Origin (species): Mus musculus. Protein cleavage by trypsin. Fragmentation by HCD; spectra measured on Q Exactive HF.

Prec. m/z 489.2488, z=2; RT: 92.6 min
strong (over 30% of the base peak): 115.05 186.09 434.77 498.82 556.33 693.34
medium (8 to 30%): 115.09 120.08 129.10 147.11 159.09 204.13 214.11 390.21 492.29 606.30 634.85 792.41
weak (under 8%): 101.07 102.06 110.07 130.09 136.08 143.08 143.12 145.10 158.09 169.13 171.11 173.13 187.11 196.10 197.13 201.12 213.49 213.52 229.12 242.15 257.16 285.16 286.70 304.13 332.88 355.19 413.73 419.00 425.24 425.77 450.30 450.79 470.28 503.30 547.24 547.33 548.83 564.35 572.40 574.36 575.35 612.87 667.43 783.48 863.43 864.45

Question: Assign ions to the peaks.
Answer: 693.34 = y6, 186.09 = b2, 115.05 = b1, 390.21 = y3, 792.41 = y7, 159.09 = imm(W), 204.13 = y2, 129.10 = y1-H2O, 147.11 = y1, 606.30 = y5, 130.09 = y1-NH3, 257.16 = a3, 285.16 = b3, 187.11 = y2-NH3, 158.09 = a2, 503.30 = y4, 304.13 = internal-SCL

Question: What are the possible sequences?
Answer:
  (carb)-AAVSCLWGK, probability 0.85

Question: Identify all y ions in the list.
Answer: y1, y2, y3, y4, y5, y6 and y7.